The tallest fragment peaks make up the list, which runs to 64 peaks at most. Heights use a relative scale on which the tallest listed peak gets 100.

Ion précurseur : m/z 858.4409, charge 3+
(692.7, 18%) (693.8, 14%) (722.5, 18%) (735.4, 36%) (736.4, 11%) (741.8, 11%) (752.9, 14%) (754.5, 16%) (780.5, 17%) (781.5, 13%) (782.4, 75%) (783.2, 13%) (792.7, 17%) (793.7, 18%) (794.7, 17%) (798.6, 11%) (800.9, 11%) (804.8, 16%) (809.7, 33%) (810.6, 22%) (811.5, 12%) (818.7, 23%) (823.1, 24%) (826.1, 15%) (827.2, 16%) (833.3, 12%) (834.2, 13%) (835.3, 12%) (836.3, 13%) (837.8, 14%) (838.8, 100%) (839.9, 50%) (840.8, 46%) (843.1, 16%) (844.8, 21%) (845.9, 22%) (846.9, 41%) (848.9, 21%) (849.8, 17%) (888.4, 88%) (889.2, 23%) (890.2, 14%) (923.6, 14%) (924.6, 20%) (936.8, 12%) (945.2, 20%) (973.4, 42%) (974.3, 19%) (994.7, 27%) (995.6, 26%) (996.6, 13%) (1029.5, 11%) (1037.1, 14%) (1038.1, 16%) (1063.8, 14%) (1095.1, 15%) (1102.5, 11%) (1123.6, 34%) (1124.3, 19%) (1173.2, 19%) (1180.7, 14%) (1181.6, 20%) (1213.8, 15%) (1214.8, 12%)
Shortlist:
1. EVVGDQ[Deamidated]GIVGGPVGGGGTGSVGDPIHVR	very weak
2. EVVGDQGIVGGPVGGGGTGSVGDPIHVR as its M+1 isotope	very weak
Explained peaks, assuming the first: 838.8 = y_19++, 888.4 = y_20++, 782.4 = y_26+++ or b_8-NH3+, 973.4 = y_22++, 1123.6 = y_25++, 809.7 = y_18++ or y_27-H2O+++, 1173.2 = y_26++, 1095.1 = y_24++

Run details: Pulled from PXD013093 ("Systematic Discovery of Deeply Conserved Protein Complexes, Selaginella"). The sample was sourced from Selaginella moellendorffii. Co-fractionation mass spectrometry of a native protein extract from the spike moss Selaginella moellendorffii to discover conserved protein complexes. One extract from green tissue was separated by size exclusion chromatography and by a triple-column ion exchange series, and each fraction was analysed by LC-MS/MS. Recorded for this sample: run type: fraction series; material: green tissue; extract: native protein extract, size exclusion chromatography; fraction: SEC fraction 20. The peptides come from proteins digested with trypsin. The experiment used Orbitrap Fusion Lumos as its mass spectrometer. Low-resolution MS/MS; allow 0.5 m/z on fragment masses.